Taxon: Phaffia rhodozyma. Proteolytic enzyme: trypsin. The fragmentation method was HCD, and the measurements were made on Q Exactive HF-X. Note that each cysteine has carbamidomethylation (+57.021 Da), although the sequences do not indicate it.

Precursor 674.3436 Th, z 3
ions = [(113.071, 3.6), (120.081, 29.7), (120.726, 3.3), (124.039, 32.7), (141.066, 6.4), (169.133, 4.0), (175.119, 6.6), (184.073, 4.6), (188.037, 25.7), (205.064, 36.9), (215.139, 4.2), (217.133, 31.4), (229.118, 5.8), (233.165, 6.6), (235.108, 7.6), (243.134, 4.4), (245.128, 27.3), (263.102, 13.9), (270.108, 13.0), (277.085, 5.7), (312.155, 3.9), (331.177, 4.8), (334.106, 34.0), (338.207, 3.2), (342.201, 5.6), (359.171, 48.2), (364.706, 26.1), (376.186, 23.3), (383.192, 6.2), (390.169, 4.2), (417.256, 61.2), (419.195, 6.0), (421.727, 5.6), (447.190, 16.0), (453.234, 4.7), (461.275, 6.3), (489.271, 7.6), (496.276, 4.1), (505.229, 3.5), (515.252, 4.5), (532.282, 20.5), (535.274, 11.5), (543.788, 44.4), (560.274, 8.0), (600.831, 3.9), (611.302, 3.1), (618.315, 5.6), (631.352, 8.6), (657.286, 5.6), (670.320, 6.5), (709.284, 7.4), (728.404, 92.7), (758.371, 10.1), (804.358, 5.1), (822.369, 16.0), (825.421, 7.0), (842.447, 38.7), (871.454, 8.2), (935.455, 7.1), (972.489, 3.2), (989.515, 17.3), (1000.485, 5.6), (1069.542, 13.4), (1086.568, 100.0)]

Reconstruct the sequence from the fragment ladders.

Precursor record: m/z 674.3436 | charge 3+ | neutral mass 2020.009 Da.

The y ladder begins at 19.018 (water plus a proton) and is read from the C-terminus:
y1 175.119: +156.101 = R
y ion 417.256: +242.137 = a gap that could be E + L/I, or K + N
y ion 532.282: +115.026 = D
y ion 631.352: +99.070 = V
y ion 728.404: +97.052 = P
y ion 842.447: +114.043 = N
y ion 989.515: +147.068 = F
y ion 1086.568: +97.053 = P
Gap from the last y ion to MH+: 934.45 = a gap that this step does not resolve

Reading the b ions from the N-terminus, with a proton (1.007) as the start:
b2 205.064: +204.057 = a gap that could be G + M(+15.99)
b3 334.106: +129.042 = E
b4 447.190: +113.084 = L/I
b5 560.274: +113.084 = L/I
b7 822.369: +262.095 = a gap that could be D + F, or M + M
b8 935.455: +113.086 = L/I

So far the sequence reads [gap 204.057]ELL[gap 262.095]LPFNPVD[gap 242.137]R, with masses in place of the unread parts. Any L could be I.

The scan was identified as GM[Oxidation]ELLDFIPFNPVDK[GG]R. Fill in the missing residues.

GM[Oxidation] weighs 204.057, for the gap of 204.057.
DF weighs 262.095, for the gap of 262.095.
K[GG] weighs 242.138, for the gap of 242.137.
Calculated mass 2020.009 Da; observed 2020.009 Da.

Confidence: high, 99%
Identified fragments: 120.081 immonium F | 141.066 b(2)-CH4SO | 175.119 y(1) | 205.064 b(2) | 215.139 internal EL-CO | 217.133 internal PF-CO | 229.118 internal LD | 235.108 internal DF-CO | 243.134 internal EL | 245.128 internal PF | 263.102 internal DF | 270.108 b(3)-CH4SO | 277.085 internal M[Oxidation]E | 312.155 internal PVD | 334.106 b(3) | 342.201 internal LLD | 359.171 internal PFN | 364.706 y(5)^2+ | 376.186 internal LDF | 383.192 b(4)-CH4SO | 390.169 internal M[Oxidation]EL | 417.256 y(2) | 419.195 a(4) | 421.727 y(6)^2+ | 447.190 b(4) | 489.271 internal LLDF | 496.276 b(5)-CH4SO | 515.252 y(3)-NH3 | 532.282 y(3) | 535.274 y(8)-NH3^2+ | 543.788 y(8)^2+ | 560.274 b(5) | 611.302 b(6)-CH4SO | 631.352 y(4) | 657.286 b(6)-H2O | 670.320 internal PFNPVD | 728.404 y(5) | 758.371 b(7)-CH4SO | 804.358 b(7)-H2O | 822.369 b(7) | 825.421 y(6)-NH3 | 842.447 y(6) | 871.454 b(8)-CH4SO | 935.455 b(8) | 972.489 y(7)-NH3 | 989.515 y(7) | 1069.542 y(8)-NH3 | 1086.568 y(8)